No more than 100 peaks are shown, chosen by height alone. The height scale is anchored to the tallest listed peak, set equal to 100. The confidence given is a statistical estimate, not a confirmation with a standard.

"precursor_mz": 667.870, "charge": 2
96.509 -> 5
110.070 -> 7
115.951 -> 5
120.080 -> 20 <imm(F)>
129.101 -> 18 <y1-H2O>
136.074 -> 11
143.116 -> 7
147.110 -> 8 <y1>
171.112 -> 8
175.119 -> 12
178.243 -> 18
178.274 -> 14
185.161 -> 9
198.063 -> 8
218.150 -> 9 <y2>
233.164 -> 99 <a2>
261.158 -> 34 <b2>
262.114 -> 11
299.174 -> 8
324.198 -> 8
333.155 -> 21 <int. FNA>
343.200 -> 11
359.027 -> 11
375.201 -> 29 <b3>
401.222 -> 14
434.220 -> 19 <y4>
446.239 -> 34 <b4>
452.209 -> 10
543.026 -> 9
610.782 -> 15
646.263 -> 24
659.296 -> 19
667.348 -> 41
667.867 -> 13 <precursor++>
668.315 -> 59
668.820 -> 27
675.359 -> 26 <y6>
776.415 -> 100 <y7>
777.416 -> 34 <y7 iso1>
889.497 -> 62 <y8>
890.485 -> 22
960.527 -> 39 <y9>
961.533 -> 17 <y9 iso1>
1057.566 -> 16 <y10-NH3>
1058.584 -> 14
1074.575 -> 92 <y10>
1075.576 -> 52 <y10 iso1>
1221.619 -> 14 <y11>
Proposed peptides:
- IFNAITQLSEAK [99%]
Modified residues: none; Molecular formula: C60H99N15O19; Monoisotopic mass: 1333.7242 Da; Explained intensity: 65%; Cleavages seen: 9 of 11; Observed mass: 1333.725 Da; Residues the ladder does not order: Q7-L8, S9-E10

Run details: Proteins were subjected to digestion with trypsin. Precursor fragmentation: HCD.